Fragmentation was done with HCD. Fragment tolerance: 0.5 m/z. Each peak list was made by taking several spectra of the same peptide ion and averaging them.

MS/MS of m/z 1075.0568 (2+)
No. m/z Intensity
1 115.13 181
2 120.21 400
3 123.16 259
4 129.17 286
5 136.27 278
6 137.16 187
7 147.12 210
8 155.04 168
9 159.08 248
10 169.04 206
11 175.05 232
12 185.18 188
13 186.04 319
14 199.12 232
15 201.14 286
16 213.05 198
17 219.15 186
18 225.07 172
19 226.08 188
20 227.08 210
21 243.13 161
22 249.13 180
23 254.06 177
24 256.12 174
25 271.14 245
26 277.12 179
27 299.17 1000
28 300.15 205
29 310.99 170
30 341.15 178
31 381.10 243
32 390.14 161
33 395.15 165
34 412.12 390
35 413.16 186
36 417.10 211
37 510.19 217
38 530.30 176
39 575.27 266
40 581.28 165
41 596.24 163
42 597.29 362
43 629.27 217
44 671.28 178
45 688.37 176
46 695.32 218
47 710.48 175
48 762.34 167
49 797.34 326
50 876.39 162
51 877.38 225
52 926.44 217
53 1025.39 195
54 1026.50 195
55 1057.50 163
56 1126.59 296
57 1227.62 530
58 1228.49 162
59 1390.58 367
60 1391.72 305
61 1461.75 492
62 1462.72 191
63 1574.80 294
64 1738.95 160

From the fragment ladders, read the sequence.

Precursor at m/z 1075.0568 and 2+, hence neutral mass 2148.099 Da.

The y ions, taken from the C-terminus, build up from water plus a proton (19.018):
y1 147.12: +128.10 = K/Q
y? 381.10: +233.98 = residues left unassigned
y? 510.19: +129.09 = E
y? 597.29: +87.10 = S
y? 710.48: +113.19 = L/I
y? 797.34: +86.86 = S
y? 926.44: +129.10 = E
y? 1025.39: +98.95 = V
y? 1126.59: +101.20 = T
y? 1227.62: +101.03 = T
y? 1390.58: +162.96 = Y
y? 1461.75: +71.17 = A
y? 1574.80: +113.05 = L/I
Interval from the last y ion to the full peptide (MH+): 574.31 = residues left unassigned

In the b series, reading runs from the N-terminus and begins at a proton (1.007):
b2 186.04: +185.03 = perhaps A + N, or G + K/Q (order unknown)
b3 299.17: +113.13 = L/I
b4 412.12: +112.95 = L/I
b5 575.27: +163.15 = Y
b6 688.37: +113.10 = L/I

Sequence with mass gaps: (185.03 Da)LLYLAYTTVESLSE(233.98 Da)(K/Q). Leu and Ile weigh the same, so both are written L.

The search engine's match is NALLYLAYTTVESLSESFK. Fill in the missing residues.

185.03 Da is NA, whose residues add up to 185.080.
233.98 Da is SF, whose residues add up to 234.100.
Total: 2148.099 Da calculated, 2148.099 Da from the precursor.

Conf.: 0.99
Marked peaks: b3 = 299.17; y11 = 1227.62; y13 = 1461.75; Imm-F = 120.21; b4 = 412.12; y12 = 1390.58; y5 = 597.29; y7 = 797.34; b2 = 186.04; y12 iso1 = 1391.72; y10 = 1126.59; y14 = 1574.80; y1-H2O = 129.17; b5 = 575.27; a3 = 271.14; y3 = 381.10; y8 = 926.44; y4 = 510.19; y1 = 147.12; b2-NH3 = 169.04; y9 = 1025.39; y13 iso1 = 1462.72; y2-NH3 = 277.12; b6-NH3 = 671.28; b6 = 688.37; y6 = 710.48; b4-NH3 = 395.15; y11 iso1 = 1228.49